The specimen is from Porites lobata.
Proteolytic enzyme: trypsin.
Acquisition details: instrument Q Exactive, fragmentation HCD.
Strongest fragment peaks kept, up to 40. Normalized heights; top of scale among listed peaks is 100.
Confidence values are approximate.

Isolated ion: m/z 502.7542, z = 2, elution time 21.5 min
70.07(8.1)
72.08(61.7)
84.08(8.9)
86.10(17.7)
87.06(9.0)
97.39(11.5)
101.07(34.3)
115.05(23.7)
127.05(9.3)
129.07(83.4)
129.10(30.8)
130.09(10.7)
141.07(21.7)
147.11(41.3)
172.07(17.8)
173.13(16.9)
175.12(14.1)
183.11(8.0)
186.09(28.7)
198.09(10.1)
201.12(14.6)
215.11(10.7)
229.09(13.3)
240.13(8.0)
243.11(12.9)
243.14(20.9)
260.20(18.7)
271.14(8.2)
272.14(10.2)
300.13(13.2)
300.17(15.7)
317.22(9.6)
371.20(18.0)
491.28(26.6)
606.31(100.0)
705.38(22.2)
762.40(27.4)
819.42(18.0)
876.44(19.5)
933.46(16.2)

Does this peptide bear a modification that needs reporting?
The answer is no.

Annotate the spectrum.
imm. V (72.08), imm. K-NH3 (84.08), imm. L/I (86.10), int GG-CO (87.06), a2 (101.07), int GG (115.05), b2 (129.07), y1-H2O (129.10), y1-NH3 (130.09), y1 (147.11), int GGG (172.07), b3 (186.09), a4 (215.11), int GGGG (229.09), b4 (243.11), y2 (260.20), int GGGV (271.14), a5 (272.14), b5 (300.13), y3 (317.22), y5 (491.28), y6 (606.31), y7 (705.38), y8 (762.40), y9 (819.42), y10 (876.44), y11 (933.46)

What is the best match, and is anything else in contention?
AGGGGVDSSGIK
How sure: 99%
Other contenders: none

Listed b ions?
b2, b3, b4 and b5.